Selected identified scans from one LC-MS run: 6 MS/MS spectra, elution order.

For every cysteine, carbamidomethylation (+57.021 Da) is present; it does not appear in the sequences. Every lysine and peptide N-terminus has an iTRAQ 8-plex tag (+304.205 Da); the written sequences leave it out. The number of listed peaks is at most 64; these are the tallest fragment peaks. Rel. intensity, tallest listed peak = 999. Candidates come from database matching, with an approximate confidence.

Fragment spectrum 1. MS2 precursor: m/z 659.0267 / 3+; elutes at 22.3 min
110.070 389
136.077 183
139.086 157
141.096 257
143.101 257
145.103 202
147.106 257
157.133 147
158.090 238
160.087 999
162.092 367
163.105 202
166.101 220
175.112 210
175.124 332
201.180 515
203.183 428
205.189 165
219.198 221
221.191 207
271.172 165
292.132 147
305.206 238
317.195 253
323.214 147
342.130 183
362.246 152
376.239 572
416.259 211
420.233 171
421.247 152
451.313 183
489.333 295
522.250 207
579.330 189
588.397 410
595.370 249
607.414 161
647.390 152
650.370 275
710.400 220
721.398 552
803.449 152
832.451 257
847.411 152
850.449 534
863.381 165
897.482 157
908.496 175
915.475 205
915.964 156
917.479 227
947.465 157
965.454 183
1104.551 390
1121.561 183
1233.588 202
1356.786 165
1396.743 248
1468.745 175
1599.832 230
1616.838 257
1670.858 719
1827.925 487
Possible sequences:
#1 ALVHERDEAAYGALR (confident, 99%)
Mods: only the fixed ones
Mass error: -0.4 ppm
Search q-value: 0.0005
Neutral mass: 1974.058 Da
Marked peaks:
- imm. H, 110.070
- imm. Y, 136.077
- y1-17, 158.090
- y2-17, 271.172
- y4, 416.259
- b2, 489.333
- y5, 579.330
- b3, 588.397
- y6, 650.370
- y7, 721.398
- y8, 850.449
- y9-18, 947.465
- y9, 965.454
- y10-17, 1104.551
- y10, 1121.561
- y11-17, 1233.588
- b10, 1396.743
- y13-18, 1468.745
- y14, 1599.832
- b12, 1616.838
- b13-17, 1670.858

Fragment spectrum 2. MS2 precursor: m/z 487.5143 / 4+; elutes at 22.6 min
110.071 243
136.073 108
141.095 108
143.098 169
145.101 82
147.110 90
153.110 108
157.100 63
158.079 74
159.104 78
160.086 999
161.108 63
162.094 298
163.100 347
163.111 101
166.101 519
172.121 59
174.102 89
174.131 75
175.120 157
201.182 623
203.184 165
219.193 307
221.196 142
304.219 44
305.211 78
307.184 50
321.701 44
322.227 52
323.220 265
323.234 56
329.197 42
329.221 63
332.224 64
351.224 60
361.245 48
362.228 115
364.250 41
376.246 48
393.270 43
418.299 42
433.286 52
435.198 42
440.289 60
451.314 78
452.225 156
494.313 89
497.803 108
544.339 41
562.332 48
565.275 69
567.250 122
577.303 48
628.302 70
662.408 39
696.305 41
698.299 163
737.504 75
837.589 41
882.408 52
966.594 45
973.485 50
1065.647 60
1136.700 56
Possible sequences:
#1 KQEAAIMDYNR (fairly confident, 90%)
Mods: only the fixed ones
Mass error: -11.5 ppm
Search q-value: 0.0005
Neutral mass: 1946.028 Da
Marked peaks:
- imm. Y, 136.073
- y1, 175.120
- intact tag, 305.211
- b2^2, 433.286
- y3-17, 435.198
- y3, 452.225
- b3^2, 497.803
- y4, 567.250
- y5, 698.299
- b1, 737.504
- a2, 837.589
- y7, 882.408
- b4, 1065.647
- b5, 1136.700

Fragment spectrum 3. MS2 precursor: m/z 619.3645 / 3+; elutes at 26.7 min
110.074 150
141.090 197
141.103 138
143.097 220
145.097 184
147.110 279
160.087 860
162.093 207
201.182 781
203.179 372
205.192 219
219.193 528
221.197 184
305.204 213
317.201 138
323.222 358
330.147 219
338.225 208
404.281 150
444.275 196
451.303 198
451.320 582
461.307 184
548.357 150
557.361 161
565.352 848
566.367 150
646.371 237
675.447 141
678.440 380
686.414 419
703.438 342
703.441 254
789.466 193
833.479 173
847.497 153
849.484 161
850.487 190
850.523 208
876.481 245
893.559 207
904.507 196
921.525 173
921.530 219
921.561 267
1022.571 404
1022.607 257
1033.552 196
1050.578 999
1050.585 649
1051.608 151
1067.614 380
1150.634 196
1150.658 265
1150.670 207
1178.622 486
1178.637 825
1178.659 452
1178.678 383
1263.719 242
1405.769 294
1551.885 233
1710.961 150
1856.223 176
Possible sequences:
#1 RIEFAEQINK (confident, 99%)
Mods: only the fixed ones
Mass error: -3.2 ppm
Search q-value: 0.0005
Neutral mass: 1855.072 Da
Marked peaks:
- y1, 451.320
- b1, 461.307
- b2-17, 557.361
- y2, 565.352
- b8^2, 646.371
- a3, 675.447
- y3, 678.440
- b3-17, 686.414
- b3, 703.441
- y4-17, 789.466
- b4-17, 833.479
- b4, 850.523
- b5-17, 904.507
- b5, 921.561
- b6-17, 1033.552
- b6, 1050.585
- b7, 1178.637
- b9, 1405.769

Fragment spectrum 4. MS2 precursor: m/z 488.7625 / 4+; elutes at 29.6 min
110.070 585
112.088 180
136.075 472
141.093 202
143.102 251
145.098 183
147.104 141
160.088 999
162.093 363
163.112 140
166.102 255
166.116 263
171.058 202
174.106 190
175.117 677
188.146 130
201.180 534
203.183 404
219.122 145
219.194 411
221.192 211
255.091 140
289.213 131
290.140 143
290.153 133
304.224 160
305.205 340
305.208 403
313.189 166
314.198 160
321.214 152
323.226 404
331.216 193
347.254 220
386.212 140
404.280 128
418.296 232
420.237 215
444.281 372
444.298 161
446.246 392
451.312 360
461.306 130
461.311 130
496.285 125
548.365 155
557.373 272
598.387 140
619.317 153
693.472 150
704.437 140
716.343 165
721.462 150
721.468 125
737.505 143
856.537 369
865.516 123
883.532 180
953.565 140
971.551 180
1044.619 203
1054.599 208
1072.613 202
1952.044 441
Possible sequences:
#1 RLFYSTFATDDRR (confident, 99%)
Mods: only the fixed ones
Mass error: -0.5 ppm
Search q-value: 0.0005
Neutral mass: 1951.021 Da
Marked peaks:
- imm. R-17, 112.088
- imm. Y, 136.075
- y2^2, 166.116
- y1, 175.117
- y2-17, 314.198
- y2, 331.216
- y3, 446.246
- b1, 461.311
- b2-17, 557.373
- a3, 693.472
- b3-17, 704.437
- y6-17, 716.343
- b3, 721.468
- b5-18, 953.565
- b5, 971.551
- b6-18, 1054.599
- b6, 1072.613

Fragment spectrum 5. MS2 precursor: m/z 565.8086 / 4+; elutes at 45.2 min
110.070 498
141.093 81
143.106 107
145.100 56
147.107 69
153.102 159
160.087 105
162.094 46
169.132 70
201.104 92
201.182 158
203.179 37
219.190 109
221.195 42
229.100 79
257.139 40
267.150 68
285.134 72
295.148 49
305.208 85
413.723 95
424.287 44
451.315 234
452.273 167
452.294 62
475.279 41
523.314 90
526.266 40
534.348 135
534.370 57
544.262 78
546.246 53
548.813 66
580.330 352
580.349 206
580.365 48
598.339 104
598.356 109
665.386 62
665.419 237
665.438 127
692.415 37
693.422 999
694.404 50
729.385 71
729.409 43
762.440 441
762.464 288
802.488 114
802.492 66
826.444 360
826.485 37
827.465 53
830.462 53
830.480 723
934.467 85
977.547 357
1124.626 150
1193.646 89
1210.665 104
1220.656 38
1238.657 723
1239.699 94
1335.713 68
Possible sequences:
#1 FAGLHFFNPVPMM(ox)K (fairly confident, 95%)
#2 FAGLHFFNPVPM(ox)MK (doubtful, 5%)
Same sequence; the site is what is uncertain.
Mods: oxidation on M13
Mass error: -4.6 ppm
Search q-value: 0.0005
Neutral mass: 2259.205 Da
Marked peaks, assuming the first:
- imm. H, 110.070
- PM-28 internal, 201.104
- PM internal, 229.100
- HF-28 internal, 257.139
- HF internal, 285.134
- y4^2, 413.723
- a1, 424.287
- y1, 451.315
- b1, 452.273
- b2, 523.314
- HFFN internal, 546.246
- b3, 580.349
- y2, 598.356
- b4, 693.422
- y3, 729.385
- y4-64, 762.440
- a5, 802.488
- y4, 826.444
- b5, 830.480
- b6, 977.547
- b7, 1124.626
- a8, 1210.665
- b8-18, 1220.656
- b8, 1238.657
- b9, 1335.713

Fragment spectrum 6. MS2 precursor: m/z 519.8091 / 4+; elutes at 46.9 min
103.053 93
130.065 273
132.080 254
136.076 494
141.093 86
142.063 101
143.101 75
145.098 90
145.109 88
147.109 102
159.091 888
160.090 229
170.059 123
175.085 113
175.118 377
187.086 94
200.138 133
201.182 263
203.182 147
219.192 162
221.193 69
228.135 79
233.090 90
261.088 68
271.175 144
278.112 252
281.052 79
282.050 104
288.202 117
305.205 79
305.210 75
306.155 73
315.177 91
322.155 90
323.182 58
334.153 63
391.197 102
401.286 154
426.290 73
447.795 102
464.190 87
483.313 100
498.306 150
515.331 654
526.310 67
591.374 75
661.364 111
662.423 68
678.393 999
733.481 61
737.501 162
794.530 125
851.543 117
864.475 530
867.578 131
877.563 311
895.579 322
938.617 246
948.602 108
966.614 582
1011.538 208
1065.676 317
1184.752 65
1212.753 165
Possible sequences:
#1 KGTAVFWYNLLR (confident, 99%)
Mods: only the fixed ones
Mass error: -3.3 ppm
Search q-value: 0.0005
Neutral mass: 2075.207 Da
Marked peaks:
- imm. Y, 136.076
- imm. W, 159.091
- y1, 175.118
- NL-28 internal, 200.138
- NL internal, 228.135
- y2-17, 271.175
- YN internal, 278.112
- y2, 288.202
- intact tag, 305.210
- FW internal, 334.153
- YNL internal, 391.197
- y3, 401.286
- WYN internal, 464.190
- y4-17, 498.306
- y4, 515.331
- y5-17, 661.364
- y5, 678.393
- b1, 737.501
- b2, 794.530
- y6, 864.475
- a3, 867.578
- b3-18, 877.563
- b3, 895.579
- a4, 938.617
- b4-18, 948.602
- b4, 966.614
- y7, 1011.538
- b5, 1065.676
- a6, 1184.752
- b6, 1212.753

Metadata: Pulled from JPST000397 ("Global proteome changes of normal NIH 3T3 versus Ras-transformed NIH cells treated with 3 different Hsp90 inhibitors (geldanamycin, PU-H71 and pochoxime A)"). The biological material was derived from Mus musculus. Experimental condition: material: cultured fibroblast cells; time: 24 h treatment; medium: DMEM with 10% fetal bovine serum; mixed in run: normal NIH-3T3 and Ras-transformed NIH-3T3 cells treated with vehicle (DMSO), geldanamycin, PU-H71 or pochoxime A. Protease for the digest: trypsin. Acquisition instrument: TripleTOF 5600.